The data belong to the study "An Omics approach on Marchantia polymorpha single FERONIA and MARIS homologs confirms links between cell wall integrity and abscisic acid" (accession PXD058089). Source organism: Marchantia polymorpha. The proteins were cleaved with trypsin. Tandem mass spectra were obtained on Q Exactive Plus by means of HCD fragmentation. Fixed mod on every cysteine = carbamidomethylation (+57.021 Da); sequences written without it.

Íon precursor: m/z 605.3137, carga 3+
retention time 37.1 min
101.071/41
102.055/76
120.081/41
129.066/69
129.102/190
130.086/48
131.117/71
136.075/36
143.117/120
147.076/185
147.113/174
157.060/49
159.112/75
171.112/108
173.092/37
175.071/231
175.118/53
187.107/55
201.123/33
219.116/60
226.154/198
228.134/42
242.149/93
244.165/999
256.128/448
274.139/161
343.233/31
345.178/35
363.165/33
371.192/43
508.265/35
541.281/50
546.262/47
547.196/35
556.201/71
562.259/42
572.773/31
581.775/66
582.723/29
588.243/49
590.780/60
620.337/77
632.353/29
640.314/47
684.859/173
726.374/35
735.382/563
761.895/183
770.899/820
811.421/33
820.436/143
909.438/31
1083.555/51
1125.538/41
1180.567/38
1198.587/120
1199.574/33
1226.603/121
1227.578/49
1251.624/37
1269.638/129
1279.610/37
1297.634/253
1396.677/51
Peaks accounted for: 147.113 (y1) | 244.165 (y2) | 343.233 (y3) | 1083.555 (y10) | 620.337 (y11^2) | 684.859 (y12^2) | 735.382 (y13^2) | 770.899 (y14^2) | 820.436 (y15^2) | 175.071 (b2) | 274.139 (b3) | 345.178 (b4) | 129.102 (y1-H2O) | 130.086 (y1-NH3) | 226.154 (y2-H2O) | 726.374 (y13-H2O^2) | 761.895 (y14-H2O^2) | 811.421 (y15-H2O^2) | 157.060 (b2-H2O) | 256.128 (b3-H2O) | 147.076 (a2) | 143.117 (internal VA-CO) | 159.112 (internal SV-CO) | 171.112 (internal VA) | 173.092 (internal AT) | 187.107 (internal SV) | 101.071 (imm(Q)) | 102.055 (imm(E))
Rank 1: SSVATERPPQETTSVPK (99%)
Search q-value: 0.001
Protein: Thioredoxin reductase (AXG93_4773s1310, A0A176WIW9)
Taxon: Marchantia polymorpha
Observed mass: 1812.919 Da
Peptide ends: one end was not made by the enzyme